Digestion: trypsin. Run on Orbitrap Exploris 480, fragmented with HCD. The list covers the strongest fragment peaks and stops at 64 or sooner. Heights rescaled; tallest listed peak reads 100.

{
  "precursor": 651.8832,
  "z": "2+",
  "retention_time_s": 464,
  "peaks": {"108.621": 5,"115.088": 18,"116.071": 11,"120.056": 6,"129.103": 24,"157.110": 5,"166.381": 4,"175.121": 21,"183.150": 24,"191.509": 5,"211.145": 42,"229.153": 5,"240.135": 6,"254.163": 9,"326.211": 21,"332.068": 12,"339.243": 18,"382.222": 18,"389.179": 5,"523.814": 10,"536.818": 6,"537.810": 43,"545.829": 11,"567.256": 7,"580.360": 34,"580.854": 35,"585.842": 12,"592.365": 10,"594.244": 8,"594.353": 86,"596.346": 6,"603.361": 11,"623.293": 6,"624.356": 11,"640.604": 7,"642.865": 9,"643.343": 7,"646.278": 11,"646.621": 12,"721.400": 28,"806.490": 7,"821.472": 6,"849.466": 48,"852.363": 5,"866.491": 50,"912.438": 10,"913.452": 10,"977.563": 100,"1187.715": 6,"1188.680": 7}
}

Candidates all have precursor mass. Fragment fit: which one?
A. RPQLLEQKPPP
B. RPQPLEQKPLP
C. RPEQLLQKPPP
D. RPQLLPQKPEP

B, namely RPQPLEQKPLP.

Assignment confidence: almost certain, 99%
Peaks accounted for:
| m/z | ion |
|---|---|
| 977.563 | b8 |
| 594.353 | b10^2 |
| 849.466 | b7 |
| 537.810 | b9^2 |
| 211.145 | y2-H2O |
| 721.400 | b6 |
| 326.211 | y3 |
| 339.243 | internal-KPL |
| 382.222 | b3 |
| 585.842 | b10-NH3^2 |
| 116.071 | y1 |
| 592.365 | b5 |
| 642.865 | p-H2O^2 |
| 254.163 | b2 |
| 806.490 | y7-H2O |
| 821.472 | a7 |
| 1187.715 | b10 |
| 596.346 | internal-PLEQK |
| 229.153 | y2 |